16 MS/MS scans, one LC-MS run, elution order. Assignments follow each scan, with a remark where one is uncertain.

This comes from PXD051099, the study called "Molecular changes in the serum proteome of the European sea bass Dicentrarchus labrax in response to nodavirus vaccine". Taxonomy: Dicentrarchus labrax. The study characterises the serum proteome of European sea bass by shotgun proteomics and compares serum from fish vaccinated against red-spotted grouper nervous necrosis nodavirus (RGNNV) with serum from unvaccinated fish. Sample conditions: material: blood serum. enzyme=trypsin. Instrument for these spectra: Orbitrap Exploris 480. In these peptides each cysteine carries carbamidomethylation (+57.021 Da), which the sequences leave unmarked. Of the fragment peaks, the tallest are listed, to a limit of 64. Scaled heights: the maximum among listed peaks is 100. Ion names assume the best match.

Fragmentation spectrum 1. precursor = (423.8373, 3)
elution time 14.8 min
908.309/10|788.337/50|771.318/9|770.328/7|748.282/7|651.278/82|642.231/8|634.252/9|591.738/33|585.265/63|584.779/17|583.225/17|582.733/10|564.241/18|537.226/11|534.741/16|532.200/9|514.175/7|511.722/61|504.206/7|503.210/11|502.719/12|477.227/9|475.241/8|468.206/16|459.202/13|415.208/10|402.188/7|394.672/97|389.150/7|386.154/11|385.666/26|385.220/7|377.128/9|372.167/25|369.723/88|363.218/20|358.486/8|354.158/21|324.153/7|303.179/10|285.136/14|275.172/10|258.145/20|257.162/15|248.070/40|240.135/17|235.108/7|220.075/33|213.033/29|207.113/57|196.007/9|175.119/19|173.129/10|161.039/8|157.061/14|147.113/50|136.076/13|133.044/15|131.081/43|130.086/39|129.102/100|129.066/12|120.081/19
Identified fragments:
ion	m/z
immonium F	120.081
y1-H2O	129.102
y1-NH3	130.086
immonium C(cam)	133.044
y1	147.113
int(SF-CO)	207.113
a2	220.075
int(SF)	235.108
b2	248.070
y2-H2O	257.162
y2-NH3	258.145
y2	275.172
int(FH)	285.136
int(SFH-H2O)	354.158
int(SFH)	372.167
y6-H2O 2+	385.666
y6 2+	394.672
y7-H2O 2+	459.202
y7 2+	468.206
y8-H2O 2+	502.719
y8-NH3 2+	503.210
y8 2+	511.722
int(HSCQ(deam))	514.175
int(CSFH)	532.200
y4	564.241
y9-H2O 2+	582.733
y9-NH3 2+	583.225
y9 2+	591.738
y5-NH3	634.252
y5	651.278
y6-H2O	770.328
y6	788.337
Top hit: SCSFHSCQ(deam)QK
Probability: 0.98
Modifications: deamidation on Q8
Precursor error: -1.1 ppm
Cleavages seen: 8 of 9

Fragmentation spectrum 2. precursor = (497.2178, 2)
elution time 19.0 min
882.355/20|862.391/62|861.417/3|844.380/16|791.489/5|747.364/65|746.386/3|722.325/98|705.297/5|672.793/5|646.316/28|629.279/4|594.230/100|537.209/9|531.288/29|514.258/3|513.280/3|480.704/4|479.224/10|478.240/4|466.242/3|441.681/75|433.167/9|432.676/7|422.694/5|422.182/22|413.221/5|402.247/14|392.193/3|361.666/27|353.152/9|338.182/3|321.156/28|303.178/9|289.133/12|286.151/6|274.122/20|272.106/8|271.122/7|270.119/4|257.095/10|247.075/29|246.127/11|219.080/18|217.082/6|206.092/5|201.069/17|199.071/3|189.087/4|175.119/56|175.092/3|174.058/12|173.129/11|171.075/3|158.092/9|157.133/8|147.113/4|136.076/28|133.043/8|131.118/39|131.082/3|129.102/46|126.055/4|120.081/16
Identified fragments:
ion	m/z
y1-NH3	158.092
y1	175.119
a2	219.080
b2	247.075
y2-NH3	286.151
y2	303.178
y3	402.247
y7-H2O 2+	422.694
y4-H2O	513.280
y4-NH3	514.258
y4	531.288
y5	646.316
y6	747.364
y7-H2O	844.380
y7	862.391
Top hit: MDTN(deam)EVQR
Probability: 0.99
Modifications: deamidation on N4
Precursor error: -2.3 ppm
Cleavages seen: 7 of 7
Protein: EGF-like domain-containing protein (LOC127374539, A0A8C4H5Z3)
Species: Dicentrarchus labrax

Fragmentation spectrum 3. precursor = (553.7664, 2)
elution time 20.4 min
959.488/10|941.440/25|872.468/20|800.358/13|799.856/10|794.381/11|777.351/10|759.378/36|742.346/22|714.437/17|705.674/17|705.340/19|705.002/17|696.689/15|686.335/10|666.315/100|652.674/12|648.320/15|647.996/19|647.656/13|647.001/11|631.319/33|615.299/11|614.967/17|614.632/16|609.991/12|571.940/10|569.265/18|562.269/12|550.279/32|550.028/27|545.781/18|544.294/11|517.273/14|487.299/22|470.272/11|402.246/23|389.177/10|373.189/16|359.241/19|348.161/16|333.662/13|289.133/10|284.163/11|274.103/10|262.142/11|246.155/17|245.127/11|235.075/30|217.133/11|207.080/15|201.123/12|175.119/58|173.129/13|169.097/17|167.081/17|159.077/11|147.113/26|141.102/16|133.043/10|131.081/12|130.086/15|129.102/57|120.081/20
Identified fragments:
ion	m/z
y1	175.119
a2	207.080
b2	235.075
y2	246.155
b3-CH4SO	284.163
b3	348.161
y4	402.246
y5	517.273
y6	631.319
y7-NH3	742.346
y7	759.378
y8	872.468
y9	959.488
Top hit: M(ox)SLQNN(deam)GVAR
Probability: 0.99
Modifications: oxidation on M1 and deamidation on N6
Precursor error: -0.3 ppm
Cleavages seen: 8 of 9
Protein: Inter-alpha-trypsin inhibitor heavy chain 3b, tandem duplicate 1 (LOC127372346, A0A8P4KPX1)
Species: Dicentrarchus labrax

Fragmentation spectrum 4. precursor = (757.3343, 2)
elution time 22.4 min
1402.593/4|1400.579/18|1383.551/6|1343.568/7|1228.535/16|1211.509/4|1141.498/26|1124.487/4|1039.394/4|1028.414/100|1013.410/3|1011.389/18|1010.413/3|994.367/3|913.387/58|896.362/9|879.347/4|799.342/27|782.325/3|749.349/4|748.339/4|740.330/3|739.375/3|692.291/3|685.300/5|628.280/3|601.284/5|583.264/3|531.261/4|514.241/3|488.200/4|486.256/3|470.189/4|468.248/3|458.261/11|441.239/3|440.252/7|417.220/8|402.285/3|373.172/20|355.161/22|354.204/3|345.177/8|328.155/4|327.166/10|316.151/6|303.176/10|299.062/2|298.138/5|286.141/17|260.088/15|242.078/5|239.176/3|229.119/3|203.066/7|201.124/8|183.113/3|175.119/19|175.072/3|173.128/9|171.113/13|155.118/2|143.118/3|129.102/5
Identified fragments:
ion	m/z
a2	143.118
b2	171.113
int(SL-CO)	173.128
int(DS-CO)	175.072
y1	175.119
int(SL-H2O)	183.113
int(SL)	201.124
int(DS)	203.066
int(LD)	229.119
int(GDS-H2O)	242.078
int(GDS)	260.088
b3	286.141
int(DSL-H2O)	298.138
y2	303.176
int(DSL)	316.151
a4	345.177
b4-H2O	355.161
b4	373.172
y3	417.220
a5	458.261
b5-H2O	468.248
b5	486.256
y4-NH3	514.241
y4	531.261
b6	601.284
y5	628.280
y6	685.300
y7-NH3	782.325
y7	799.342
y8-NH3	896.362
y8	913.387
y9-H2O	1010.413
y9-NH3	1011.389
y9	1028.414
y10	1141.498
y11	1228.535
y12	1343.568
y13-NH3	1383.551
y13	1400.579
Top hit: IGDSLDNNGN(-nh3)NNQR
Probability: 0.65
Also possible: IGDSLDNNGNN(-nh3)NQR [0.05]; something unlisted [0.30]
The peaks do not settle the modification site.

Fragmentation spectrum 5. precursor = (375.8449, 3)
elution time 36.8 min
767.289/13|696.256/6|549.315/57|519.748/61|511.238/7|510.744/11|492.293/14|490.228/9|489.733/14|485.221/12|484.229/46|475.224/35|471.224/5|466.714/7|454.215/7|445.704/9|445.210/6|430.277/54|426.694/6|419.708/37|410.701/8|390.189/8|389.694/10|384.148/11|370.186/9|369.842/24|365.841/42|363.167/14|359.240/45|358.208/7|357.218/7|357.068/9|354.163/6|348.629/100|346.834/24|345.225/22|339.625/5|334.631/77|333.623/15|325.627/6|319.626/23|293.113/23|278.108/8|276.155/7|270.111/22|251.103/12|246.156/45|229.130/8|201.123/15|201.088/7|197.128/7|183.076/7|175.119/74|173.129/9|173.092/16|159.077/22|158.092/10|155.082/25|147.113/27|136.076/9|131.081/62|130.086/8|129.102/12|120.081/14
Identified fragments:
ion	m/z
a2	131.081
y1-NH3	158.092
b2	159.077
int(AE-CO)	173.092
y1	175.119
int(AE-H2O)	183.076
int(AE)	201.088
y2-NH3	229.130
y2	246.156
b3-H2O	270.111
y10 3+	346.834
y7-H2O 2+	354.163
y3	359.240
y7 2+	363.167
prec-H2O 3+	369.842
y8-H2O 2+	410.701
y8 2+	419.708
y4	430.277
y9-H2O 2+	475.224
y9 2+	484.229
y10-H2O 2+	510.744
y10-NH3 2+	511.238
y10 2+	519.748
b7	696.256
b8	767.289
Top hit: SAEIGAEALAR plus a calcium ion in place of two protons (+37.947 Da), site not determined
Probability: 0.90
Protein: Globin domain-containing protein (LOC127357144, A0A8P4KR17)
Species: Dicentrarchus labrax

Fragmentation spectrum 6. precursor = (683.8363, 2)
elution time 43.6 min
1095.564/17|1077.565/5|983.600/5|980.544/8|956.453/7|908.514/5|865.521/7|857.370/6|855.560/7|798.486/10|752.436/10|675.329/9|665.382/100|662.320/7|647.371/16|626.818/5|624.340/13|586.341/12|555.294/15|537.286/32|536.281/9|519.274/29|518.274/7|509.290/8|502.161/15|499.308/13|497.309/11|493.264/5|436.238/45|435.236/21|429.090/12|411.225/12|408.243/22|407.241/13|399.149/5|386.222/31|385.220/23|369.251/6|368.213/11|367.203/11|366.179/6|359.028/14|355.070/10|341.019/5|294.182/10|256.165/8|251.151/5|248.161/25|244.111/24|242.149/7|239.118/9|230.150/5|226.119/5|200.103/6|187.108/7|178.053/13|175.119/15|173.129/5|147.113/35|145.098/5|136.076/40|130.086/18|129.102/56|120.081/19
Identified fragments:
ion	m/z
y1-H2O	129.102
y1-NH3	130.086
immonium Y	136.076
y1	147.113
y2-H2O	230.150
a2	244.111
y2	248.161
y3	411.225
y4-NH3	493.264
b4	502.161
y5	624.340
prec-NH3 2+	675.329
y6	752.436
y7	865.521
b8	956.453
y8	980.544
y9-H2O	1077.565
y9	1095.564
Top hit: (+26)-NMDDIKNVYTK
Probability: 0.85
Also possible: something unlisted [0.15]
Modifications: an acetaldehyde adduct on the N-terminus
Precursor error: -1.3 ppm
Cleavages seen: 8 of 10

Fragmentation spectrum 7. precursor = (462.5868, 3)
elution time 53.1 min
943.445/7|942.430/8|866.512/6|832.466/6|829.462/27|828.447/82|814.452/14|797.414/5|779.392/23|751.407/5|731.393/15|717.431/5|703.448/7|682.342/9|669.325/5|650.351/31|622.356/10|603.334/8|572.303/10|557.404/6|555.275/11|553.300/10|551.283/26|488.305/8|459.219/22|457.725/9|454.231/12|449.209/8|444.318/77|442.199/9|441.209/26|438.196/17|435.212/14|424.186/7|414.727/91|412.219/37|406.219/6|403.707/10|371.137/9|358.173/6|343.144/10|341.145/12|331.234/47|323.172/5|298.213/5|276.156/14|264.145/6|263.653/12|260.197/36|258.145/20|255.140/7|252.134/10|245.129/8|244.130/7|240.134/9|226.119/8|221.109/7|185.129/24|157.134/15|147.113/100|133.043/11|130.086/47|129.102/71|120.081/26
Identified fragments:
ion	m/z
y1-H2O	129.102
y1-NH3	130.086
immonium C(cam)	133.043
y1	147.113
b4-H2O 2+	221.109
b2-H2O	226.119
b2	244.130
y2	260.197
int(IIA)	298.213
y3	331.234
b3-NH3	341.145
b3	358.173
int(ID(-h2o)C)	371.137
b4-H2O	441.209
b4-NH3	442.199
y4	444.318
b4	459.219
b5-NH3	555.275
y5	557.404
b5	572.303
b6	669.325
y6	717.431
y7-NH3	797.414
y7	814.452
b8	942.430
Top hit: KDNTID(-h2o)CIIAIK
Probability: 0.90
Modifications: dehydration on D6
Precursor error: +0.1 ppm
Cleavages seen: 10 of 11

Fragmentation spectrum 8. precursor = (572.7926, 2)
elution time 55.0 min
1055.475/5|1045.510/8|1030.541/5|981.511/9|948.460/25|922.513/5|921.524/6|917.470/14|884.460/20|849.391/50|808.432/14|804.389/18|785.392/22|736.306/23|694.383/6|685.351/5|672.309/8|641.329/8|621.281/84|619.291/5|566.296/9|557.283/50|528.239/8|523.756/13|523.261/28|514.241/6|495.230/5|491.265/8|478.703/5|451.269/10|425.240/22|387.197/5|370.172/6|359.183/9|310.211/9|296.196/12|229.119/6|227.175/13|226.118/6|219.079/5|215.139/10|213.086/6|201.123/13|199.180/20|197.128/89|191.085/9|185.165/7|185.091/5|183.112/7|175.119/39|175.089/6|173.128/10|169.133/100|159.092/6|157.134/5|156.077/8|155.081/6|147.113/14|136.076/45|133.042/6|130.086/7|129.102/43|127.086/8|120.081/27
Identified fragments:
ion	m/z
immonium W	159.092
a2	169.133
y1	175.119
int(DP-CO)	185.091
b2	197.128
int(LD-CO)	201.123
int(DP)	213.086
int(LD)	229.119
b3	296.196
int(PVL)	310.211
y2-H2O	359.183
int(PVLD)	425.240
y8 2+	523.261
y4-CH4SO	557.283
y4	621.281
y5-CH4SO	672.309
y5	736.306
y6-CH4SO	785.392
y6	849.391
y7-CH4SO	884.460
y7	948.460
y8-CH4SO	981.511
y8	1045.510
Top hit: VPVLDPM(ox)W(ox)R
Probability: 0.65
Also possible: something unlisted [0.35]

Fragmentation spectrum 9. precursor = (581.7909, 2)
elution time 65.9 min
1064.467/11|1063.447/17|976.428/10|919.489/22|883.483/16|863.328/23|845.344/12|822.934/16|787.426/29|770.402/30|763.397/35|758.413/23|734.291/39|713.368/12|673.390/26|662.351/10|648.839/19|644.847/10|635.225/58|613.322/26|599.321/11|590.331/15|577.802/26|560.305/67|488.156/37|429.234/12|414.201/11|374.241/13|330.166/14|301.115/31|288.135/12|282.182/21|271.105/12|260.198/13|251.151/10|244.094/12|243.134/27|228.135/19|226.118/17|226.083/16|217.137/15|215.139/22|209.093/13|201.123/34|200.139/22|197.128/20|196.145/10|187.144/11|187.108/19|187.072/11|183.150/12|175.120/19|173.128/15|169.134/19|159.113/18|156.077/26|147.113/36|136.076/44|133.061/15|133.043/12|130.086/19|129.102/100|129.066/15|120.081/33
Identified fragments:
ion	m/z
a1	129.066
y1-H2O	129.102
y1-NH3	130.086
y1	147.113
b2-H2O	226.083
b2	244.094
y2	260.198
b3	301.115
y5	662.351
y6	763.397
y8	919.489
Top hit: (ac)-NSGVTWDTLK
Probability: 0.35
Also possible: something unlisted [0.65]

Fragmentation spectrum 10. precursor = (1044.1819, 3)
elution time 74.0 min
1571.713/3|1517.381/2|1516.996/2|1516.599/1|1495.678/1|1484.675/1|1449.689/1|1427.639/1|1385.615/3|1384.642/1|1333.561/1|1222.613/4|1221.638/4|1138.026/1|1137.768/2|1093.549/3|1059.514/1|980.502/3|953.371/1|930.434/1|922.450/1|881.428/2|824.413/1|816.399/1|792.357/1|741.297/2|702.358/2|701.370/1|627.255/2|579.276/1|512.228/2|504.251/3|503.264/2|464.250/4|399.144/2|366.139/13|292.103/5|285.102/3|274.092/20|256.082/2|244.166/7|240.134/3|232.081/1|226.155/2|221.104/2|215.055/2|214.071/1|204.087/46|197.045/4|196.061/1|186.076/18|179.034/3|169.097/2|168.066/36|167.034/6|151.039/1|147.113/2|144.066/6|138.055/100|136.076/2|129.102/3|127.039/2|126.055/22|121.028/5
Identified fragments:
ion	m/z
y1-H2O	129.102
immonium Y	136.076
y1	147.113
y4	503.264
y6	701.370
y7	816.399
b7	824.413
b8	881.428
y8	930.434
b9	980.502
b11	1221.638
y11	1385.615
y12	1484.675
y13	1571.713
Top hit: IHQQMSVGVLQPAAVSVYEYNN(deam)PTPCVK
Probability: 0.75
Also possible: IHQQMSVGVLQPAAVSVYEYN(deam)NPTPCVK [0.10]; something unlisted [0.15]
The peaks do not settle the modification site.
Protein: Complement C3 (LOC127354389, A0A8C4HN87)
Species: Dicentrarchus labrax

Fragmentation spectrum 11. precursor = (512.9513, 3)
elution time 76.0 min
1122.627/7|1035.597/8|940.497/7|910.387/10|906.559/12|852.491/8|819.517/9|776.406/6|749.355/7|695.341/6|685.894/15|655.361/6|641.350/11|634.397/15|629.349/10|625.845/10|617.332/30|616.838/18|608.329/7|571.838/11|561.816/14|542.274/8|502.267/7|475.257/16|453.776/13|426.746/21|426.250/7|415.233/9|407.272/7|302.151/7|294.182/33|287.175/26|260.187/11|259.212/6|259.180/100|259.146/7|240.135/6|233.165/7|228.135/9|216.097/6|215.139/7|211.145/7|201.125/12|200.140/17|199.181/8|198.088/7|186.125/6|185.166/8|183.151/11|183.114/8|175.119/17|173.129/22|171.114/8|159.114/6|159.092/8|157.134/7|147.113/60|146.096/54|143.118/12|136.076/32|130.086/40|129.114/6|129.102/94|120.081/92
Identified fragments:
ion	m/z
immonium F	120.081
y1-H2O	129.102
y1-NH3	130.086
y1	147.113
int(GK)	186.125
int(QS-H2O)	198.088
int(NL-CO)	200.140
int(QS)	216.097
int(NL)	228.135
a2	259.180
b2	287.175
y2	294.182
y3	407.272
b3	415.233
y8 2+	453.776
b4	502.267
y10 2+	561.816
y11-H2O 2+	616.838
y11-NH3 2+	617.332
y11 2+	625.845
y5	634.397
y7	819.517
y8	906.559
y9	1035.597
y10	1122.627
Top hit: (+26)-LFQSESGKNLLFK
Probability: 0.85
Also possible: something unlisted [0.15]
Modifications: an acetaldehyde adduct on the N-terminus
Precursor error: -1.8 ppm
Cleavages seen: 9 of 12

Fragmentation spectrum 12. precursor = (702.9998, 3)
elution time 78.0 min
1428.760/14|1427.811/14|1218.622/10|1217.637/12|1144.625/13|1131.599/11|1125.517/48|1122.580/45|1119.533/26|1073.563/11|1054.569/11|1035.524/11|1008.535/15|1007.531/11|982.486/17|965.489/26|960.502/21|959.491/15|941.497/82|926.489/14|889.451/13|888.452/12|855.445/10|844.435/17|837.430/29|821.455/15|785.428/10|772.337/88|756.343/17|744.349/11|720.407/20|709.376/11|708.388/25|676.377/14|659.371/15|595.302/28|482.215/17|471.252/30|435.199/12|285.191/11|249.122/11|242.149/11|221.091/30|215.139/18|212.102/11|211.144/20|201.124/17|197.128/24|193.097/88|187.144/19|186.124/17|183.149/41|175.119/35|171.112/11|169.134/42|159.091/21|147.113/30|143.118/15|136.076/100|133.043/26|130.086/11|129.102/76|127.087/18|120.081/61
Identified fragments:
ion	m/z
immonium F	120.081
immonium C(cam)	133.043
immonium W	159.091
y1	175.119
b7 2+	435.199
y3	482.215
y4	595.302
y5	708.388
b6	772.337
y6	837.430
y7	965.489
y8	1125.517
Top hit: DRW(ox)SPNPLCQEIICFR
Probability: 0.60
Also possible: DRWSP(ox)NPLCQEIICFR [0.05]; something unlisted [0.35]
The peaks do not settle the modification site.

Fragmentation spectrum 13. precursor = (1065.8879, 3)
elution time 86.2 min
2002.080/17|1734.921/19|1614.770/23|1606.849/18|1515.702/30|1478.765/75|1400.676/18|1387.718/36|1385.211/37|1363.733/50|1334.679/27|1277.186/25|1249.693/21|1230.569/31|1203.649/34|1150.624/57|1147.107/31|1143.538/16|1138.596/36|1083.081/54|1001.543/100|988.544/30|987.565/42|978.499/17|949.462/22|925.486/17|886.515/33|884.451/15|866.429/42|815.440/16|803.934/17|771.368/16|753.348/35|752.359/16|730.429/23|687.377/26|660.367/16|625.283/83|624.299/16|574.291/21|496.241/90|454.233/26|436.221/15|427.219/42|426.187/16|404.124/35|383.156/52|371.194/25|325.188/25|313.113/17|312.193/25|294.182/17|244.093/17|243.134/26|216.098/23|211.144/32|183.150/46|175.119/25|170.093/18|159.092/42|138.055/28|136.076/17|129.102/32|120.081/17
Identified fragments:
ion	m/z
immonium F	120.081
immonium Y	136.076
y1	175.119
int(PL-CO)	183.150
int(PL)	211.144
b3	216.098
int(TPL-H2O)	294.182
int(TPL)	312.193
int(PLTD)	427.219
int(PLTDF)	574.291
b7-H2O	624.299
int(PLTDFI)	687.377
y6	730.429
b8-H2O	771.368
y14 2+	803.934
b9-H2O	884.451
y8	886.515
y9	987.565
y18 2+	1001.543
y19 2+	1083.081
y20-NH3 2+	1138.596
y20 2+	1147.107
y10	1150.624
y21 2+	1203.649
y11	1249.693
y22 2+	1277.186
y23 2+	1334.679
y12	1363.733
y24 2+	1385.211
y13	1478.765
y14	1606.849
y15	1734.921
y18	2002.080
Top hit: GGTPLTDFIQYPAVQKN(deam)NVYTGVSQIQVR at M+1
Probability: 0.85
Also possible: something unlisted [0.15]
Modifications: deamidation on N17
Cleavages seen: 18 of 28
Protein: Ig-like domain-containing protein (A0A8C4IS96)
Species: Dicentrarchus labrax

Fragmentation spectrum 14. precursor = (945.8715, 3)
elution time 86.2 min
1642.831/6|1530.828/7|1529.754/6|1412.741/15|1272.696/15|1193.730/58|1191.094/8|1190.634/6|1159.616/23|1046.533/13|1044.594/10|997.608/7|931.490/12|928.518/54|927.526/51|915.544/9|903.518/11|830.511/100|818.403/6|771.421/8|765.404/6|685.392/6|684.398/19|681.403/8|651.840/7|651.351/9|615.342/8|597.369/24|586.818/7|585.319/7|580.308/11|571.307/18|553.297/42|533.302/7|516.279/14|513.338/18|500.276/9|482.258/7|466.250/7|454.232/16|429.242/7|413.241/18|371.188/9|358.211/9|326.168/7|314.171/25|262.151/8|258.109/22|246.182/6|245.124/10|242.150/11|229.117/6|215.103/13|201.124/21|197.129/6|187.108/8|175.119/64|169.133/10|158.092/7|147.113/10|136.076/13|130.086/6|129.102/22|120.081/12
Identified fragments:
ion	m/z
y1-H2O	129.102
y1-NH3	130.086
y1	147.113
a2	201.124
b2	229.117
y2	246.182
b3	326.168
y5	513.338
b5	553.297
b10-H2O 2+	571.307
b10 2+	580.308
y11 2+	597.369
b13 2+	765.404
y9	997.608
b9	1046.533
b10	1159.616
y11	1193.730
b11	1272.696
Top hit: DIPINHNLELIQELPVQN(deam)LKPAVVK
Probability: 0.55
Also possible: DIPINHNLELIQELPVQ(deam)NLKPAVVK [0.40]
The peaks do not settle the modification site.

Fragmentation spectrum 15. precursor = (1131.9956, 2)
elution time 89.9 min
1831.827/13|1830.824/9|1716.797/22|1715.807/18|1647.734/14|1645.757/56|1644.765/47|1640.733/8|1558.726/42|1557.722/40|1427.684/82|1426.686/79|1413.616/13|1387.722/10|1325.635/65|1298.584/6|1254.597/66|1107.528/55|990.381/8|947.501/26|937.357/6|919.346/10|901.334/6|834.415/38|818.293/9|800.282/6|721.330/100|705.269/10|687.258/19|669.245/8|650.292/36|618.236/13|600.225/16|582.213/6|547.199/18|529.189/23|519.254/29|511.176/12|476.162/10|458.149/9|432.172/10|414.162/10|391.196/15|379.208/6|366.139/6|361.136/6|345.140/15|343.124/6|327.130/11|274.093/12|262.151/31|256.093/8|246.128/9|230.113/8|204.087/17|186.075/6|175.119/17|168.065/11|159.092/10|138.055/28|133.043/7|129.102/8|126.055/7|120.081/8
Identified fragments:
ion	m/z
immonium F	120.081
immonium C(cam)	133.043
y1	175.119
b3	230.113
y2	262.151
b4-H2O	327.130
b4	345.140
int(GTDS)	361.136
y3	391.196
b5-H2O	414.162
b5	432.172
y4	519.254
b6-H2O	529.189
b6	547.199
b7-H2O	600.225
b7	618.236
y5	650.292
b8-H2O	687.258
b8	705.269
y6	721.330
b9-H2O	818.293
y7	834.415
b10-H2O	919.346
b10	937.357
y8	947.501
b11-H2O	990.381
y9	1107.528
y10	1254.597
y11	1325.635
y12	1426.686
y12 iso1	1427.684
y13	1557.722
y13 iso1	1558.726
y14	1644.765
y14 iso1	1645.757
y16	1830.824
y16 iso1	1831.827
Top hit: AGTDSDASMTAFCLIAMQESR at M+1
Probability: 0.99
Modifications: only the fixed ones
Cleavages seen: 18 of 20
Protein: Complement C3 (LOC127354389, A0A8C4HN87)
Species: Dicentrarchus labrax

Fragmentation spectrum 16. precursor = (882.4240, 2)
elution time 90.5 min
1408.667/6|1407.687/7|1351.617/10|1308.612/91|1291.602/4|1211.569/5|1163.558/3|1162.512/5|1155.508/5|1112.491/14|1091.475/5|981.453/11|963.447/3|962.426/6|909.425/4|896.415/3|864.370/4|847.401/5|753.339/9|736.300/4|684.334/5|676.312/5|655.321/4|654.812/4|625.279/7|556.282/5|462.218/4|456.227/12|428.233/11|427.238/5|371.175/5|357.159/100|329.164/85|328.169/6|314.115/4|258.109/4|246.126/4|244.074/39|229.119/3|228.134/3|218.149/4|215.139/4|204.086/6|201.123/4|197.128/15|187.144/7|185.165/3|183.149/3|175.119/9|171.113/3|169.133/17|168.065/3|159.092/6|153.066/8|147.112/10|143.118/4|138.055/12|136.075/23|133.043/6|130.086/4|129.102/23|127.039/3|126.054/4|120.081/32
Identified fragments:
ion	m/z
y1-H2O	129.102
y1-NH3	130.086
immonium C(cam)	133.043
immonium Y	136.075
int(GL-CO)	143.118
y1	147.112
int(VP-CO)	169.133
int(GL)	171.113
int(VP)	197.128
y2-NH3	201.123
y2	218.149
int(VE)	229.119
b2	244.074
int(EQ)	258.109
int(PVM)	328.169
a3	329.164
b3	357.159
int(VPVM)	427.238
a4	428.233
b4	456.227
y4	462.218
int(PVMVE)	556.282
y5	625.279
y11 2+	654.812
int(PVMVEQ)	684.334
y6	753.339
y7-H2O	864.370
y8-H2O	963.447
y8	981.453
y9	1112.491
y10	1211.569
y11	1308.612
y12	1407.687
Top hit: (+26)-CGLVPVMVEQYDEAK
Probability: 0.90
Modifications: an acetaldehyde adduct on the N-terminus
Precursor error: +3.7 ppm
Cleavages seen: 11 of 14